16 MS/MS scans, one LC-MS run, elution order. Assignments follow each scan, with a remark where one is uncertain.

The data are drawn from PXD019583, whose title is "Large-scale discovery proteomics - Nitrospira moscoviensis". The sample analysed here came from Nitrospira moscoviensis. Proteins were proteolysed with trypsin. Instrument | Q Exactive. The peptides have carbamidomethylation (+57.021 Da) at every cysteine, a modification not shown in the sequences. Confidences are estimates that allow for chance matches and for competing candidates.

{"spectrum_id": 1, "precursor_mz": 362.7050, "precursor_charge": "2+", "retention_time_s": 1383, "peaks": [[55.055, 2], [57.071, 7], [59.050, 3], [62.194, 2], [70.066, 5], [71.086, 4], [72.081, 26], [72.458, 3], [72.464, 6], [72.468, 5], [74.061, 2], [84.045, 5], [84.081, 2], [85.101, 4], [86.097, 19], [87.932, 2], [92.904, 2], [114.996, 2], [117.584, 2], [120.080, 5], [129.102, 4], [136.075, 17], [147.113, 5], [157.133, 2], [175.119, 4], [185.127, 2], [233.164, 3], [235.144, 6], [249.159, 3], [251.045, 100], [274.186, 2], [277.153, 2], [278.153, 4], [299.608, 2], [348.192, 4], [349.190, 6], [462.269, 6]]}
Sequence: unidentified

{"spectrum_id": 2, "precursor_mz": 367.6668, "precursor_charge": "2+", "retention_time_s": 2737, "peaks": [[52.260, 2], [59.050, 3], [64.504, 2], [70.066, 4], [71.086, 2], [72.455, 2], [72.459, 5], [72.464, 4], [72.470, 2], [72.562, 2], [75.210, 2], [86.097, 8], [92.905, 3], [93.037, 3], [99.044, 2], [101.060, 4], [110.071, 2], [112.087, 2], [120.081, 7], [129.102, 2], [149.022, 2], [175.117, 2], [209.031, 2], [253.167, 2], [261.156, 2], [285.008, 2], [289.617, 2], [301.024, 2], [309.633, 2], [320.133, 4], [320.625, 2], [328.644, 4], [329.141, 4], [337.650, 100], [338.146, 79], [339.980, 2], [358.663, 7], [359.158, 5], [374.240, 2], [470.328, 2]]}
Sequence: unknown

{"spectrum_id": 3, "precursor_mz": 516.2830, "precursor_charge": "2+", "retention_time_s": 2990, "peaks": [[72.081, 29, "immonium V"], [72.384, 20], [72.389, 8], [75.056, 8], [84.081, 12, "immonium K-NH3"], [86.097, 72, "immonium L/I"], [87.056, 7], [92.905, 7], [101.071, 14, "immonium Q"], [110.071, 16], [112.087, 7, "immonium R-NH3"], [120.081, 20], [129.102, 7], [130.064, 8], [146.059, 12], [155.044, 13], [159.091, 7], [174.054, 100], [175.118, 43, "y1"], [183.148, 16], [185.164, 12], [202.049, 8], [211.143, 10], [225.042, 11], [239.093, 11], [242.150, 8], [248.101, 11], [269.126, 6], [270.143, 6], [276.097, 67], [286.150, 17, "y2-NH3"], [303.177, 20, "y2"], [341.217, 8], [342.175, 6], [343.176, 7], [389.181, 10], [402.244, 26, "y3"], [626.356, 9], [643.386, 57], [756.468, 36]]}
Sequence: KICEVVQR - very low, 35%

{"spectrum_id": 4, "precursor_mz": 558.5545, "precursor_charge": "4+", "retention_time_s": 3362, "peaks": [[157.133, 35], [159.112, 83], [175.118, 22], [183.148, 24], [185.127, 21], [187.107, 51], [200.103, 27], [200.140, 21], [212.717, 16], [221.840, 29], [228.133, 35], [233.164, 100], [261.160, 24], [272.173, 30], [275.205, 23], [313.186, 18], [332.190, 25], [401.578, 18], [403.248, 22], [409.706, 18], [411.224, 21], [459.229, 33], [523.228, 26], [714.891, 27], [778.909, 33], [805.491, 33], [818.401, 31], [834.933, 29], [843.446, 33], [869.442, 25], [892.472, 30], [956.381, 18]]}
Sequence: no peptide assigned

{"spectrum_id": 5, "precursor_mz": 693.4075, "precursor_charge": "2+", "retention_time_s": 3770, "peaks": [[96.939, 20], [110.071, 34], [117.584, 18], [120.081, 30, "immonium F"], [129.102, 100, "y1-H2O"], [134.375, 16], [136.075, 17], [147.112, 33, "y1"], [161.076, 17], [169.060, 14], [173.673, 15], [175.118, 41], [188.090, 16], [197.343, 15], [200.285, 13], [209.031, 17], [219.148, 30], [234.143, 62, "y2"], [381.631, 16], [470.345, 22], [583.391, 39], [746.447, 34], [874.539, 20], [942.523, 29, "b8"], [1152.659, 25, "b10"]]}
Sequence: FPIRVELSPLSK - low, 50%

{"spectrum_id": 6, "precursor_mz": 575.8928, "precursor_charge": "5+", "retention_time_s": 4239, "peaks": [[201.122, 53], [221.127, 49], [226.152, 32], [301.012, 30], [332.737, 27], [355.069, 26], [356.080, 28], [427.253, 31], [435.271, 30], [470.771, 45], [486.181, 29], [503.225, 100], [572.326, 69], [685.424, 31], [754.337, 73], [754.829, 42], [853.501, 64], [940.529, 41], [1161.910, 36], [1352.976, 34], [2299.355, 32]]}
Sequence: no peptide assigned

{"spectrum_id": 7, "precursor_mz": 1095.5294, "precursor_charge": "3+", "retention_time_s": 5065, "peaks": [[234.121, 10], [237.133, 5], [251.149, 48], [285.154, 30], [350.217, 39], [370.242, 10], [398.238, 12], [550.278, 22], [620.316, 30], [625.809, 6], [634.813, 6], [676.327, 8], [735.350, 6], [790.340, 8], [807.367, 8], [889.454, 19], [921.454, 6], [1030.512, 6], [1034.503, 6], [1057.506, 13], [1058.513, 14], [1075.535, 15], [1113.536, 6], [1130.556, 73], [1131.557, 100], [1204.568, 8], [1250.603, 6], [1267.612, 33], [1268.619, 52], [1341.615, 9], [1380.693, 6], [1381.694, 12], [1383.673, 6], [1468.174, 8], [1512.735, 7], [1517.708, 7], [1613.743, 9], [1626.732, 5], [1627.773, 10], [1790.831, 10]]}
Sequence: unidentified
Seems to contain ions of: VANLYDMIHPNALDNMTVR (2+), giving 285.154 (b3); 398.238 (b4); 620.316 (y5); 676.327 (b6); 735.350 (y6); 807.367 (b7); 1057.506 (b9); 1130.556 (y10)

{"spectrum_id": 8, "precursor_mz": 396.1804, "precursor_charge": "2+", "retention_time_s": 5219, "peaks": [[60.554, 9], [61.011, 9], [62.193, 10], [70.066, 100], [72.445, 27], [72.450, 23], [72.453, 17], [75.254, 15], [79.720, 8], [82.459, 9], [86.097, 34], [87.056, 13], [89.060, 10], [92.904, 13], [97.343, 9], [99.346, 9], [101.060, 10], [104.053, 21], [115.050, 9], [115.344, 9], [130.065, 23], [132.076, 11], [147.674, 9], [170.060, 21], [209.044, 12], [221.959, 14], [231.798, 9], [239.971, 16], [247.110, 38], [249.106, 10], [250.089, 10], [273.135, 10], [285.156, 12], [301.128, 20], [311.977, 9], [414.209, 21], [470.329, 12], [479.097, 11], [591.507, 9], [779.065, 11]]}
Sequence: none found

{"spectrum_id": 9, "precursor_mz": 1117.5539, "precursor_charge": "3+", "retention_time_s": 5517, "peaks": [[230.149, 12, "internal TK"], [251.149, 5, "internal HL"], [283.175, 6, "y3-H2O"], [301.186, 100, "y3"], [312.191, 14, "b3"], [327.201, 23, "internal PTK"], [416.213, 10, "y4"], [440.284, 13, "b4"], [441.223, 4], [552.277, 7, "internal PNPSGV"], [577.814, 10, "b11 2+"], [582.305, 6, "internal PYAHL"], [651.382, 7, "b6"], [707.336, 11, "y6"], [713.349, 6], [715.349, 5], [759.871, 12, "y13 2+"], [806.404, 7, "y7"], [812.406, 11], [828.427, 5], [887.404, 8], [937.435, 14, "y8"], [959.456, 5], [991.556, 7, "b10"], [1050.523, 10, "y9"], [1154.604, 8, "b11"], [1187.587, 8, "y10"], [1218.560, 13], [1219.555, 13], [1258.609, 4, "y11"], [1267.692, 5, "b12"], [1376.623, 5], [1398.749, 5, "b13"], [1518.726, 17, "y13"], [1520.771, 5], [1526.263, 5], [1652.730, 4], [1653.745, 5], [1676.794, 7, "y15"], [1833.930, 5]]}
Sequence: LPTKPNPSGVYIMFEGTPYAHLMVYQDPGK - high, 99%
PTMs: none
Calculated mass: 3349.6515 Da
Precursor mass error: -3.5 ppm
Protein match: Lipoprotein (NITMOv2_1899, A0A0K2GBS1)
Position in protein: 168-197
Protein's organism: Nitrospira moscoviensis
Residues whose order the peaks leave open: L1-T3, P5-N6, P7-V10, F14-E15, G16-T17, P18-Y19, Y25-Q26, P28-K30

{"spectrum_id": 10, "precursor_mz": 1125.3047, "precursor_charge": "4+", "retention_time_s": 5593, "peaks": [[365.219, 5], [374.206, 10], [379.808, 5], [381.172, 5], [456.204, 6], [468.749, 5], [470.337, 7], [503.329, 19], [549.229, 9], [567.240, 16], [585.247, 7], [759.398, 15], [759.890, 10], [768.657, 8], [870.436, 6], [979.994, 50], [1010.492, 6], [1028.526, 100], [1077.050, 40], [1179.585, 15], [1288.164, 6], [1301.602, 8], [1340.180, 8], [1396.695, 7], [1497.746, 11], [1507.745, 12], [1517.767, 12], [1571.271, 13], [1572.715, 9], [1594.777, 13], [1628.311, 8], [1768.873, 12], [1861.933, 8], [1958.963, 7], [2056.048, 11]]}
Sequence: unidentified

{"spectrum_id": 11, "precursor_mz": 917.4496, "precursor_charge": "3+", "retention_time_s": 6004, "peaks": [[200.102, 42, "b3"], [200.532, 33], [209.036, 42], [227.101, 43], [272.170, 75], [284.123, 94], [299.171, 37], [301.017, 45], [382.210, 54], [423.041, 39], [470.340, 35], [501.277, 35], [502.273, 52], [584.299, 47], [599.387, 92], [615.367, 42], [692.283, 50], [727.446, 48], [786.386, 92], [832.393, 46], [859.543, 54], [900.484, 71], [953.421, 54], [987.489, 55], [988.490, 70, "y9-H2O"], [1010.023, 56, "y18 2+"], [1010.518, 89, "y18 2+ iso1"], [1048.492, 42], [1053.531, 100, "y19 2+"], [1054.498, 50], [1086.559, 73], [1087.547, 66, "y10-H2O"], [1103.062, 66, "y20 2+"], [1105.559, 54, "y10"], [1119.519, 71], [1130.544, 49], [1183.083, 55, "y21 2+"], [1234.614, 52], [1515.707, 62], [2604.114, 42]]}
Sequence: AGAWCVSPFIGRLDDVSSNGMELIR - fairly high, 90%
PTMs: only the fixed ones
Calculated mass: 2749.3316 Da
Precursor mass error: -1.7 ppm
Protein match: Probable transaldolase (tal, A0A0K2G788)
Position in protein: 121-145
Protein's organism: Nitrospira moscoviensis
Residues whose order the peaks leave open: A1-A3, P8-D15, V16-R25

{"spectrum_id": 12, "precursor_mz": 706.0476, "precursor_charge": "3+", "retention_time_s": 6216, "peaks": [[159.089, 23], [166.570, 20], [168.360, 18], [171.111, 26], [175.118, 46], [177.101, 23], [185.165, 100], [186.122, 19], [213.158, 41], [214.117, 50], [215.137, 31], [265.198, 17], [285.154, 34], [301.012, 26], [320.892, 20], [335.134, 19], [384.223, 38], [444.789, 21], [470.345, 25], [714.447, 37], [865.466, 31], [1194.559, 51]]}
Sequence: unidentified

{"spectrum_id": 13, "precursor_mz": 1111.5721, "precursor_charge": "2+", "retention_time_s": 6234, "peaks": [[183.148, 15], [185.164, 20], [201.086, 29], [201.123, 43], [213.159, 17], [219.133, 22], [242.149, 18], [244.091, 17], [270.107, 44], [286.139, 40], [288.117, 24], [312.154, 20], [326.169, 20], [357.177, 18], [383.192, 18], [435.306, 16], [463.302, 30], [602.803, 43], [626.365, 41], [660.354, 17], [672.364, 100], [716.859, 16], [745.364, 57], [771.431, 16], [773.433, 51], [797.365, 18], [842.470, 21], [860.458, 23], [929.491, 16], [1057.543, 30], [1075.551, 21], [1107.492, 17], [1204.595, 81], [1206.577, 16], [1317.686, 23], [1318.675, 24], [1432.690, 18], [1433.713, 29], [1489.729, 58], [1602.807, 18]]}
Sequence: unassigned

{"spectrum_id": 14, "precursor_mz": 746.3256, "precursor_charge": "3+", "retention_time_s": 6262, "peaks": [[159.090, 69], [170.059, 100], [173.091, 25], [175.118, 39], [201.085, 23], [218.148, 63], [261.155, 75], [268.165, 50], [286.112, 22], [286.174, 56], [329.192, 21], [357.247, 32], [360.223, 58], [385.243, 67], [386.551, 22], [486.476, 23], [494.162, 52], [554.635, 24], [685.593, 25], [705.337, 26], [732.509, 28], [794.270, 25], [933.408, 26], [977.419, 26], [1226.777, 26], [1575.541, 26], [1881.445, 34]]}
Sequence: no confident match

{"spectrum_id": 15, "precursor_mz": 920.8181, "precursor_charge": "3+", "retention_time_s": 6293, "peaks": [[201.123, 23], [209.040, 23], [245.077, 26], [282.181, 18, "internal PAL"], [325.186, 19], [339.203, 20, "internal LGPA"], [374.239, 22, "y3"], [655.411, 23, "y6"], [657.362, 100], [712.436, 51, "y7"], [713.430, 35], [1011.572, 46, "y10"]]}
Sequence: TGLFEAANGGTLFLDEIGELGPALQVK - low, 60%

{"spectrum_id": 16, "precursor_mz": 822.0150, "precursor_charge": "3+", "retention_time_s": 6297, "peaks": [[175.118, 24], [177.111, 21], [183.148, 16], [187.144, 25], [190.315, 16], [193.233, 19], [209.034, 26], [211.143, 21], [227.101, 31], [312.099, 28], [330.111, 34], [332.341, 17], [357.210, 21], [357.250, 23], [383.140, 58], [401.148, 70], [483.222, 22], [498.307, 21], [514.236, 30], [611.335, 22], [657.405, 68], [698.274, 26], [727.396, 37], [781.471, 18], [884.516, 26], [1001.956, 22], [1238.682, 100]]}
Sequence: no peptide assigned